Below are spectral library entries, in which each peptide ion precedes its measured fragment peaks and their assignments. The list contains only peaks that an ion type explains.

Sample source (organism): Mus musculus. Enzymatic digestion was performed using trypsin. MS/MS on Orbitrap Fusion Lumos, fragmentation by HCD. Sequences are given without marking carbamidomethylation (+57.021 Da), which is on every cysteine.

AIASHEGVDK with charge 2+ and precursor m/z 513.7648
1) 129.102; 80 y1-H2O
2) 130.086; 19 y1-NH3
3) 147.112; 27 y1
4) 157.133; 100 a2
5) 185.128; 41 b2
6) 421.699; 23 y8^2
7) 547.272; 20 y5
8) 771.363; 30 y7
9) 842.401; 69 y8
Probability: 0.99